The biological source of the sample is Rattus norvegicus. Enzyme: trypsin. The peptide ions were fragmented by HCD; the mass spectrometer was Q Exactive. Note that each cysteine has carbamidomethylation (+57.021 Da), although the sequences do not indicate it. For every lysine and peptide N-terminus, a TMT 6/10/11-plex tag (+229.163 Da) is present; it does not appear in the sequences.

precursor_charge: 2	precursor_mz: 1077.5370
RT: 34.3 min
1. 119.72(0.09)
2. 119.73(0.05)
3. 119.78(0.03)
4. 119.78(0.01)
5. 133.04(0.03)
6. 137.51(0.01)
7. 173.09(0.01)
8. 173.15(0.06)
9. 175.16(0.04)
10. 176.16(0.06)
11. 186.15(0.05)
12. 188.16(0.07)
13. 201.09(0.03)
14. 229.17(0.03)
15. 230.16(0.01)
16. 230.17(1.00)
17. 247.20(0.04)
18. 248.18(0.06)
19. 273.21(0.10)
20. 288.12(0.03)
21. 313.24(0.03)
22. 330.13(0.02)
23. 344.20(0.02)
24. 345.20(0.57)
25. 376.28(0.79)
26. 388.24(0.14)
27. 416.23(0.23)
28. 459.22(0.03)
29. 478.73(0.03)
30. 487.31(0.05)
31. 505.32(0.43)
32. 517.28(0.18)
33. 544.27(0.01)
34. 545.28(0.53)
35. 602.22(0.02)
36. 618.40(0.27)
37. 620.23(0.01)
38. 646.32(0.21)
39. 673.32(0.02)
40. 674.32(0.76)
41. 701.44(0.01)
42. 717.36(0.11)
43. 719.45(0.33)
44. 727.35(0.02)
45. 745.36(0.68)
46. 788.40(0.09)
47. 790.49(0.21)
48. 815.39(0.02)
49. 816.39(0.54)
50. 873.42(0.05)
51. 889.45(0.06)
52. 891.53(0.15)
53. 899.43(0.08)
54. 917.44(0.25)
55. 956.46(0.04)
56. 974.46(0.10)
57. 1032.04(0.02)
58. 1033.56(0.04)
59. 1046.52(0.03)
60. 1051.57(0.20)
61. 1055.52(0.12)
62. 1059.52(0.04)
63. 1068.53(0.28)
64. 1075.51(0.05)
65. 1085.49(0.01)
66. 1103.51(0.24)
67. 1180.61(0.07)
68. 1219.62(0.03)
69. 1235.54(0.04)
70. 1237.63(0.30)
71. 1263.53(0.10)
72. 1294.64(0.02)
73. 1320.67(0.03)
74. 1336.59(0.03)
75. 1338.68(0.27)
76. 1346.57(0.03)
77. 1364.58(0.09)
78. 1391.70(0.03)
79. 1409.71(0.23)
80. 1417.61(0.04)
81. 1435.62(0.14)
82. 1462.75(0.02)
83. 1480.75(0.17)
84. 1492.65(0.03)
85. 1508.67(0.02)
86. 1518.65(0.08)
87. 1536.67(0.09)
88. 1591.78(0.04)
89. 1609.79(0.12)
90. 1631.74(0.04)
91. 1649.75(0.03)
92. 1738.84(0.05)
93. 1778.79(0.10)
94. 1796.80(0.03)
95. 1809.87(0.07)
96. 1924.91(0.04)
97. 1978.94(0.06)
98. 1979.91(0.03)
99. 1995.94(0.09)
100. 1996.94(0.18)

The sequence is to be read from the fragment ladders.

The precursor has m/z 1077.5370 and charge 2+, which gives a neutral mass of 2153.059 Da.

In the y series, reading runs from the C-terminus and begins at water plus a proton (19.018):
y1 376.28: +357.26 = K(+229.16)
y2 505.32: +129.04 = E
y3 618.40: +113.08 = L/I
y4 719.45: +101.05 = T
y5 790.49: +71.04 = A
y6 891.53: +101.04 = T
y7 1051.57: +160.04 = C(+57.02)
y8 1180.61: +129.04 = E
y9 1237.63: +57.02 = G
y10 1338.68: +101.05 = T
y11 1409.71: +71.03 = A
y12 1480.75: +71.04 = A
y13 1609.79: +129.04 = E
y14 1738.84: +129.05 = E
y15 1809.87: +71.03 = A
MH+ - last y ion: 344.20 = D with the terminal +229.16

b ions, from the N-terminus, starting at a proton (1.007):
b1 345.20: +344.19 = D with the terminal +229.16
b2 416.23: +71.03 = A
b3 545.28: +129.05 = E
b4 674.32: +129.04 = E
b5 745.36: +71.04 = A
b6 816.39: +71.03 = A
b7 917.44: +101.05 = T
b8 974.46: +57.02 = G
b9 1103.51: +129.05 = E
b10 1263.53: +160.02 = C(+57.02)
b11 1364.58: +101.05 = T
b12 1435.62: +71.04 = A
b13 1536.67: +101.05 = T
b14 1649.75: +113.08 = L/I
b15 1778.79: +129.04 = E
Between the last b ion and the whole peptide (MH+ - H2O): 357.27 = K(+229.16)

Peptide: DAEEAATGECTATLEK | calculated mass: 2153.056 Da. Caveat: nothing in these steps tells L from I.

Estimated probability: 99%
Identified fragments:
imm. C(cam): 133.04
int(AT): 173.09
int(AE): 201.09
intact tag: 230.17
int(TGE): 288.12
int(AEE): 330.13
b1: 345.20
y1: 376.28
a2: 388.24
b2: 416.23
y2-H2O: 487.31
y2: 505.32
a3: 517.28
b3: 545.28
y3: 618.40
a4: 646.32
b4: 674.32
y4-H2O: 701.44
a5: 717.36
y4: 719.45
b5-H2O: 727.35
b5: 745.36
a6: 788.40
y5: 790.49
b6: 816.39
a7: 889.45
y6: 891.53
b7-H2O: 899.43
b7: 917.44
b8-H2O: 956.46
b8: 974.46
y7-H2O: 1033.56
y7: 1051.57
prec-H2O^2: 1068.53
a9: 1075.51
b9-H2O: 1085.49
b9: 1103.51
y8: 1180.61
y9-H2O: 1219.62
a10: 1235.54
y9: 1237.63
b10: 1263.53
y10-H2O: 1320.67
a11: 1336.59
y10: 1338.68
b11-H2O: 1346.57
b11: 1364.58
y11-H2O: 1391.70
y11: 1409.71
b12-H2O: 1417.61
b12: 1435.62
y12-H2O: 1462.75
y12: 1480.75
a13: 1508.67
b13-H2O: 1518.65
b13: 1536.67
y13-H2O: 1591.78
y13: 1609.79
b14-H2O: 1631.74
b14: 1649.75
y14: 1738.84
b15: 1778.79
y15: 1809.87